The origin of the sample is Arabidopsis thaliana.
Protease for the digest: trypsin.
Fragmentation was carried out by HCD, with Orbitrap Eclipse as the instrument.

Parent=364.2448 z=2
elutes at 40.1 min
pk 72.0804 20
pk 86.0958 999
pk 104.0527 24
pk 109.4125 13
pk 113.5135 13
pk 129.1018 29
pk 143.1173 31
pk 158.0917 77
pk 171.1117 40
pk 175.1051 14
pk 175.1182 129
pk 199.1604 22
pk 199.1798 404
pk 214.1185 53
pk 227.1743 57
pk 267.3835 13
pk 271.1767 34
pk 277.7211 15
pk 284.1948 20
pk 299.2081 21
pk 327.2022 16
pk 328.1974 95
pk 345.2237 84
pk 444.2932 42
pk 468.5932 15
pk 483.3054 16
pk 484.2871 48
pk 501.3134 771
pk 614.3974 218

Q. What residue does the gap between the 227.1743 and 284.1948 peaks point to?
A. A residue mass of 57.0215, that of glycine (G), matches the observed gap of 57.0205.

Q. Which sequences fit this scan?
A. LLGVGLR (very strong)

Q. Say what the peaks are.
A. imm(L/I) 86.0958, y5 501.3134, a2 199.1798, y6 614.3974, y1 175.1182, y3-17 328.1974, y3 345.2237, y1-17 158.0917, b2 227.1743, int. GVG 214.1185, y5-17 484.2871, y4 444.2932, int. LG 171.1117, y2-17 271.1767, int. LG-28 143.1173, imm(V) 72.0804, b3 284.1948, int. LGVG 327.2022

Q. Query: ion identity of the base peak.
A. What appears at m/z 86.0958 is imm(L/I), namely the immonium ion of leucine or isoleucine.